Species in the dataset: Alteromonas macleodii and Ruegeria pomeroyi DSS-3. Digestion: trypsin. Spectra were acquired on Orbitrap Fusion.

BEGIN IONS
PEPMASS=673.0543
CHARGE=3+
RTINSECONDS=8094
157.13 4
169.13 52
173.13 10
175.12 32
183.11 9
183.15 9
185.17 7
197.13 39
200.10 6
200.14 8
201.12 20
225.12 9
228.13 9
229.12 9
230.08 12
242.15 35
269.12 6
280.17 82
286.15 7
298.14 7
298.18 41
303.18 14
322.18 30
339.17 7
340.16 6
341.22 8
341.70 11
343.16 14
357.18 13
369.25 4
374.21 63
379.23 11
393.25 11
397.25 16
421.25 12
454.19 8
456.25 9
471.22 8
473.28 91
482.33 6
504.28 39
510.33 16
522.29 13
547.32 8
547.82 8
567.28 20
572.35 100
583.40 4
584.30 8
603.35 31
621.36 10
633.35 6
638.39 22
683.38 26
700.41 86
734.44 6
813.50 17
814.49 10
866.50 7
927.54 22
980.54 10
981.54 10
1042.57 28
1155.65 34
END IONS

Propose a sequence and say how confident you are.
[Gln->pyro-Glu]-QIPVTVLQLDNLQVVAQR
Probability correct: 0.99

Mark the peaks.
173.13 [int. VT-CO], 175.12 [y(1)], 183.11 [int. VT-H2O], 197.13 [a(2)], 200.10 [int. AQ], 200.14 [int. NL-CO], 201.12 [int. VT], 225.12 [b(2)], 228.13 [int. NL], 229.12 [int. LD], 230.08 [int. DN], 242.15 [int. LQ], 280.17 [int. PVT-H2O], 286.15 [y(2)-NH3], 298.18 [int. PVT], 303.18 [y(2)], 322.18 [b(3)], 341.22 [int. VLQ], 343.16 [int. LDN], 374.21 [y(3)], 393.25 [a(4)], 397.25 [int. PVTV], 421.25 [b(4)], 471.22 [int. QLDN], 473.28 [y(4)], 504.28 [b(5)-H2O], 510.33 [int. PVTVL], 522.29 [b(5)], 572.35 [y(5)], 603.35 [b(6)-H2O], 621.36 [b(6)], 633.35 [y(11)-H2O²⁺], 638.39 [int. PVTVLQ], 683.38 [y(6)-NH3], 700.41 [y(6)], 734.44 [b(7)], 813.50 [y(7)], 927.54 [y(8)], 1042.57 [y(9)], 1155.65 [y(10)]

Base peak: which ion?
m/z 572.35 is due to y(5), that is, the last 5 residues (VVAQR), charge 1+.